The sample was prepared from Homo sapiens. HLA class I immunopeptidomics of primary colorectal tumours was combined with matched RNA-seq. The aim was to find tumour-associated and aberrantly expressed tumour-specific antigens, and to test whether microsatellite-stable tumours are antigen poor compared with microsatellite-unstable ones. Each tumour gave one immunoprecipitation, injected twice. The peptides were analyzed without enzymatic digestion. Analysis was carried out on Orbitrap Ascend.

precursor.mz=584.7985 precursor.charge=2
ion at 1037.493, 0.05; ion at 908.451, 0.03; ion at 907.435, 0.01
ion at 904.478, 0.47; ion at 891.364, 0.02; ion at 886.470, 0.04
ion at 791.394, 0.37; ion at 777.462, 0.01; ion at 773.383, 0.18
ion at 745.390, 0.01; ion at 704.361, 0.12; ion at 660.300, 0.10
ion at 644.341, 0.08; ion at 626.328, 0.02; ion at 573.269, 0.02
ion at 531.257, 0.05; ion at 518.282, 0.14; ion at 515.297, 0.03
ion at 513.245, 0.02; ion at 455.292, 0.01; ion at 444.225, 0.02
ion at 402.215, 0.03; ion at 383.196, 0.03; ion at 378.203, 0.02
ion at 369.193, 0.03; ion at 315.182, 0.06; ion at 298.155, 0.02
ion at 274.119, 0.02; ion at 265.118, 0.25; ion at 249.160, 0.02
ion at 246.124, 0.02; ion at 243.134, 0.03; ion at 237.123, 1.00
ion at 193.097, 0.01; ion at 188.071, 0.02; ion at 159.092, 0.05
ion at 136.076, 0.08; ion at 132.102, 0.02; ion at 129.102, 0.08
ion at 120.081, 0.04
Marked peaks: 132.102 (y1) | 136.076 (immonium Y) | 159.092 (immonium W) | 237.123 (a2) | 243.134 (y2-H2O) | 246.124 (internal-SW-CO) | 265.118 (b2) | 274.119 (internal-SW) | 315.182 (internal-WK) | 378.203 (b3) | 402.215 (internal-SWK) | 444.225 (y7-NH3²⁺) | 515.297 (internal-ISWK) | 518.282 (y4) | 531.257 (internal-SWKE) | 573.269 (internal-WKEE) | 704.361 (y5) | 773.383 (y6-H2O) | 791.394 (y6) | 886.470 (y7-H2O) | 904.478 (y7) | 908.451 (b7) | 1037.493 (b8)
Leading candidate: TYISWKEEL 0.99
Modifications: none
Elemental formula: C55H81N11O17
Calculated monoisotopic mass: 1167.5812 Da
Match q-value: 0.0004
Source protein: Intermembrane lipid transfer protein VPS13C (VPS13C, Q709C8)
Observed mass: 1167.582 Da